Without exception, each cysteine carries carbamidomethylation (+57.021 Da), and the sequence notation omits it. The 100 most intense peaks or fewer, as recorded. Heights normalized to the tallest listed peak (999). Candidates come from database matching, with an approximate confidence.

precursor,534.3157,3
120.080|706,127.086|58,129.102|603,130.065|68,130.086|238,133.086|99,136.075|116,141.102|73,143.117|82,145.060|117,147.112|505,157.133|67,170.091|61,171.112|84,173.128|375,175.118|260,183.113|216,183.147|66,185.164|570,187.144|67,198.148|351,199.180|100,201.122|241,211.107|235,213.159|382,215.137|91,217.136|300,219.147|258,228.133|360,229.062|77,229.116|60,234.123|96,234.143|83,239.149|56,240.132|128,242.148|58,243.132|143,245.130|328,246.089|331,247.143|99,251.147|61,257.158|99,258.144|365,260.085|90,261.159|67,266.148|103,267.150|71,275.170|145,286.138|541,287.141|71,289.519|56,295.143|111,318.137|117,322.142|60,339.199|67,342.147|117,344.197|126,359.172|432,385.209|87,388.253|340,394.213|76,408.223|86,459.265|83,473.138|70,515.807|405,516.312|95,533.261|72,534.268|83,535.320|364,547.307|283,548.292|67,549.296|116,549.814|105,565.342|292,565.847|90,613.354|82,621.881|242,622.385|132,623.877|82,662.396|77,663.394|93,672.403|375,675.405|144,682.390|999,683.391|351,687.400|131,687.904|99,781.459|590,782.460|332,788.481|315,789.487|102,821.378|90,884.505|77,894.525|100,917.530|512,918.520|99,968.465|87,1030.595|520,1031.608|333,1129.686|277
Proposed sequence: INMLVIELKSEALK, very strong, 99%
Calculated mass: 1599.9270 Da | Precursor error: -1.1 ppm | Matched intensity: 32% | Backbone bonds with an ion: 9 of 13 | Protein: Cytoplasmic dynein 1 heavy chain 1 (DYNC1H1, Q14204) | Measured neutral mass: 1599.925 Da | Order not fixed by the main ion series: I1-N2, S10-L13
Assigned peaks:
- y1, 147.112
- y5, 547.307
- y6, 675.405
- y7, 788.481
- y8, 917.530
- y8++, 459.265
- y9, 1030.595
- y9++, 515.807
- y10, 1129.686
- y10++, 565.342
- y11++, 621.881
- y12++, 687.400
- b2, 228.133
- b3, 359.172
- y1-H2O, 129.102
- y1-NH3, 130.086
- b2-NH3, 211.107
- b3-NH3, 342.147
- int. MLV, 344.197
- y9++ M+1, 516.312
- y10++ M+1, 565.847
- y11++ M+1, 622.385
- y12++ M+1, 687.904
- y7 M+1, 789.487

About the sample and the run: The sample under study is from Homo sapiens. Sample details: run type: fraction series; strain: HEK293; material: cells; dose: 1 mg peptide; fraction: 03. The digest was prepared with trypsin. Fragmentation used: HCD.